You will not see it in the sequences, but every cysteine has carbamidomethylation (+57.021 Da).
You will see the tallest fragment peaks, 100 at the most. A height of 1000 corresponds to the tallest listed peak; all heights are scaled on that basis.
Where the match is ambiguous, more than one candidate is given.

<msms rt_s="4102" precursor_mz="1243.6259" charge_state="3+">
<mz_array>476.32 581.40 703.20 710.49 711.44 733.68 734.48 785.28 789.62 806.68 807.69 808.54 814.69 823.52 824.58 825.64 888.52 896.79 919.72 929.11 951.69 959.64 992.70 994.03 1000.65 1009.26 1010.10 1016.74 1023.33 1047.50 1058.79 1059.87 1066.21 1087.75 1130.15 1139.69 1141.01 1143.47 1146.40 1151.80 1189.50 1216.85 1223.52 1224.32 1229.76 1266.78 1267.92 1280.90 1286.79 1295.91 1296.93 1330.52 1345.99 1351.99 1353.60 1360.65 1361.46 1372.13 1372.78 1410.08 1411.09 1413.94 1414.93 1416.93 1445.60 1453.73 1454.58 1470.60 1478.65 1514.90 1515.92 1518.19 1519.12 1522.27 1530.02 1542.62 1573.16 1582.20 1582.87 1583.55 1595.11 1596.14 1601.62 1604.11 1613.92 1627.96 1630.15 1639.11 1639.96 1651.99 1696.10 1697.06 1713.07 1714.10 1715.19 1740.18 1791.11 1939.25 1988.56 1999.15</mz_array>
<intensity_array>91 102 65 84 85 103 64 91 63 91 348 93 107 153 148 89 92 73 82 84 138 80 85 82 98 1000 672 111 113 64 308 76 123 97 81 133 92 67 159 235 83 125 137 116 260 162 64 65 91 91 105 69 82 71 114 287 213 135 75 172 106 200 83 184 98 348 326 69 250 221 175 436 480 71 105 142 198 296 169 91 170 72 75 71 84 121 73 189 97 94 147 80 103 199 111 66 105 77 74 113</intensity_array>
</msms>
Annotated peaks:
- y5, 581.40
- y6, 710.49
- y7, 823.52
- y8, 951.69
- y10, 1151.80
- y11, 1266.78
- y12, 1413.94
- y13, 1514.90
- y14, 1627.96
- y14++, 814.69
- y15, 1791.11
- y17++, 1009.26
- y18++, 1058.79
- y20++, 1189.50
- y22++, 1295.91
- y23++, 1360.65
- y24++, 1410.08
- y26++, 1518.19
- y27++, 1582.20
- b10, 1139.69
- b14, 1613.92
- b14++, 807.69
- b15, 1713.07
- b17, 1939.25
- b9-H2O, 992.70
- b15-NH3, 1696.10
- b22-H2O++, 1280.90
- b7-H2O or y7-NH3, 806.68
- y11 iso1, 1267.92
- y12 iso1, 1414.93
- y13 iso1, 1515.92
- b15-NH3 iso1, 1697.06
Interpretation: [Delta:H(2)C(2)]-NLSIIKESVEVNNFVPEYLTFDAEKLEGTFTR (0.80) / other (0.20)
Precursor neutral mass: 3727.856 Da

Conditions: The sample was taken from Bacillus subtilis subsp. subtilis str. 168. The sample: strain: 168 trp+; material: cells (intracellular proteins); extract: Arg-C digest; method: LTQ Orbitrap Elite, CID. Fragmentation was done with CID. Expect fragment mass errors of up to 0.5 m/z.